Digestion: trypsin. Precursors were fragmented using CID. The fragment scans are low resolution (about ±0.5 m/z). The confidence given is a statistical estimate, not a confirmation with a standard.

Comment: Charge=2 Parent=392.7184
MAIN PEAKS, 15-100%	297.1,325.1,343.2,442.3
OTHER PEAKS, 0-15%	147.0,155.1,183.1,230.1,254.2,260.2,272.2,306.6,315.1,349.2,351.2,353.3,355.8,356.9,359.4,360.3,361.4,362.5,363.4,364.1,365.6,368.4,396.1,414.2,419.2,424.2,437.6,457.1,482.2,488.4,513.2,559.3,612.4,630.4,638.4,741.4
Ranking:
1) GDGLVAPR 85%
2) ALADAAPR 10%
More than one sequence is compatible with the scan.
PTMs: none
Elemental formula: C33H57N11O11
Monoisotopic mass: 783.4239 Da
What each peak is (best match):
| m/z | ion |
|---|---|
| 155.1 | b2-H2O+ |
| 272.2 | y2+ |
| 306.6 | y6++ |
| 315.1 | a4+ |
| 325.1 | b4-H2O+ |
| 343.2 | y3+ or b4+ |
| 414.2 | a5+ |
| 424.2 | b5-H2O+ |
| 442.3 | y4+ |
| 513.2 | b6+ |
| 612.4 | y6+ |